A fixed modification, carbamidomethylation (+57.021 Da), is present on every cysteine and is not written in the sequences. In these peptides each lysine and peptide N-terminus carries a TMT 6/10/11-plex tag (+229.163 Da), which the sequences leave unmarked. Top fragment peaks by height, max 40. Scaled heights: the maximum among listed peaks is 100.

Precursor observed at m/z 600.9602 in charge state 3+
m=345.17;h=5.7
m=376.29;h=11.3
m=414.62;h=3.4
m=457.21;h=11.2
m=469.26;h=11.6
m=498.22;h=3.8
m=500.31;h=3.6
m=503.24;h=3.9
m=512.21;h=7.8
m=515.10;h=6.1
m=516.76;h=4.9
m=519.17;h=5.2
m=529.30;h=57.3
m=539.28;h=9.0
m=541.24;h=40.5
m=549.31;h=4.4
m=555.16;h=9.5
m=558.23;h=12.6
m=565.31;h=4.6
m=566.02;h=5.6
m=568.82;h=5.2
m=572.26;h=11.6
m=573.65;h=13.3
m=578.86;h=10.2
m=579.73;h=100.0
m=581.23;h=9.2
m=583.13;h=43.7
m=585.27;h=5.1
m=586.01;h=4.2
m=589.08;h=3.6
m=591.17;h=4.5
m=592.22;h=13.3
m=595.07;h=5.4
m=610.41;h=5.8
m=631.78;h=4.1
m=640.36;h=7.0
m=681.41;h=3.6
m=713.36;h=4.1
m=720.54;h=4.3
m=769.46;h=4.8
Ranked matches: {"DQHAM(ox)GM(ox)ETYK": "confident"}
Modifications: oxidation on M5 and oxidation on M7 | Error: -0.0 ppm | Bond coverage: 7 of 10 | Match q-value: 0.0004 | Protein match: Ubiquitin carboxyl-terminal hydrolase 34 (USP34, Q70CQ2) | Residues: 1040-1050 | Taxon: Homo sapiens | Precursor neutral mass: 1799.859 Da | Order not shown by the fragments: Q2-H3, M5-M7
Explained peaks:
m=345.17;h=5.7 <b1>
m=376.29;h=11.3 <y1>
m=414.62;h=3.4 <?>
m=457.21;h=11.2 <?>
m=469.26;h=11.6 <?>
m=498.22;h=3.8 <?>
m=500.31;h=3.6 <?>
m=503.24;h=3.9 <?>
m=512.21;h=7.8 <?>
m=515.10;h=6.1 <?>
m=516.76;h=4.9 <b7^2>
m=519.17;h=5.2 <?>
m=529.30;h=57.3 <?>
m=539.28;h=9.0 <y2>
m=541.24;h=40.5 <?>
m=549.31;h=4.4 <?>
m=555.16;h=9.5 <?>
m=558.23;h=12.6 <?>
m=565.31;h=4.6 <?>
m=566.02;h=5.6 <?>
m=568.82;h=5.2 <?>
m=572.26;h=11.6 <b8-H2O^2>
m=573.65;h=13.3 <?>
m=578.86;h=10.2 <?>
m=579.73;h=100.0 <?>
m=581.23;h=9.2 <b8^2>
m=583.13;h=43.7 <?>
m=585.27;h=5.1 <?>
m=586.01;h=4.2 <?>
m=589.08;h=3.6 <?>
m=591.17;h=4.5 <?>
m=592.22;h=13.3 <b3-H2O>
m=595.07;h=5.4 <?>
m=610.41;h=5.8 <b3>
m=631.78;h=4.1 <b9^2>
m=640.36;h=7.0 <y3>
m=681.41;h=3.6 <b4>
m=713.36;h=4.1 <b10^2>
m=720.54;h=4.3 <?>
m=769.46;h=4.8 <y4>

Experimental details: Taxonomy: Homo sapiens. The peptides result from digestion with trypsin. The mass spectrometer used was Orbitrap Fusion Lumos, with CID as the fragmentation method. Low-resolution MS/MS; allow 0.5 m/z on fragment masses.